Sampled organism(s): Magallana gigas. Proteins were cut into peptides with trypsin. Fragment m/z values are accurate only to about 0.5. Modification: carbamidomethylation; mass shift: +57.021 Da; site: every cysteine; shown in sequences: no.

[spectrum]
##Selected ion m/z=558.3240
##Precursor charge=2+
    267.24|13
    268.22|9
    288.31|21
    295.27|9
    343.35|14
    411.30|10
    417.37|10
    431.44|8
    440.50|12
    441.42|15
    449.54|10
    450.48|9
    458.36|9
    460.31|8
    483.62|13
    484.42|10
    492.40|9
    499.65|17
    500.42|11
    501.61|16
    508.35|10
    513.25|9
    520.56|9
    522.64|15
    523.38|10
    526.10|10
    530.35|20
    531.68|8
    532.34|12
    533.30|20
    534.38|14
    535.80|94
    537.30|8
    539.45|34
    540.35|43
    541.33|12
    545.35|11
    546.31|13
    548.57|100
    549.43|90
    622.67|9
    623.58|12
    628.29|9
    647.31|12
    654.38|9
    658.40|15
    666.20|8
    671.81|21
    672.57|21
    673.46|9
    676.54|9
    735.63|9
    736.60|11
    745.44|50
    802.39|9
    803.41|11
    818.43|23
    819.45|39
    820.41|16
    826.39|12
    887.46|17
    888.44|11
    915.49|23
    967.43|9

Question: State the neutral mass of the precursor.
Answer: 1114.633 Da = 2 × (m/z − 1.00728).

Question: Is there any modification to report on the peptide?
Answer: No, nothing to report.

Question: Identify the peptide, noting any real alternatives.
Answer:
#1 LSGLSQIELR	99%

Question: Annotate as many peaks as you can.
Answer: {"288.31": "y2", "417.37": "y3", "530.35": "y4", "658.40": "y5", "745.44": "y6", "915.49": "y8", "343.35": "a4", "458.36": "b5 or y8^2+"}